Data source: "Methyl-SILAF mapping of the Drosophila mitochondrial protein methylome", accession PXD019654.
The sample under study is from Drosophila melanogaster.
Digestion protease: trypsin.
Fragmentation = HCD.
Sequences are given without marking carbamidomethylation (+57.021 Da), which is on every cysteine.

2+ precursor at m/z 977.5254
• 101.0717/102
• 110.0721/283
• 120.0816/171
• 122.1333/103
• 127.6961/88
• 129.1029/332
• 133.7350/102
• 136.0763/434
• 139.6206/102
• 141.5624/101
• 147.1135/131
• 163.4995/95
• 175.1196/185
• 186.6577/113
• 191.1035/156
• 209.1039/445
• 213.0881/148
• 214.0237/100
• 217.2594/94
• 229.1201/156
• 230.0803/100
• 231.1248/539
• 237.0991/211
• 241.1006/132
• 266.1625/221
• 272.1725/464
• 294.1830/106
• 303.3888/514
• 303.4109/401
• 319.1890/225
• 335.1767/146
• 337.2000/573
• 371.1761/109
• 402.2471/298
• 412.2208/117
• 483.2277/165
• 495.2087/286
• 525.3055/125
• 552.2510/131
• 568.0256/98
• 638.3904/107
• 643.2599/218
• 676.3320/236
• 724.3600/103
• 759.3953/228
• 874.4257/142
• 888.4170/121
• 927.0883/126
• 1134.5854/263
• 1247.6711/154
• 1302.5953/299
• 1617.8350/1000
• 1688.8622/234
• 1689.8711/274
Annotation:
110.0721 imm H
120.0816 imm F
175.1196 y1
266.1625 b2
319.1890 b3-H2O
337.2000 b3
371.1761 int(PCI)
402.2471 y4
759.3953 y7
874.4257 y8
1134.5854 y10
1247.6711 y11
1617.8350 y14
1688.8622 y15
1689.8711 y15 iso1
Proposed sequence: KHAPCILFIDEIDAVGR
Estimated probability: 0.90
Chemical formula: C87H140N24O25S | Calculated monoisotopic mass: 1953.0142 Da | Precursor error: +11.3 ppm | Matched intensity: 37% | Backbone bonds with an ion: 8 of 16 | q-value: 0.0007 | Protein's organism: Drosophila melanogaster | Neutral mass: 1953.036 Da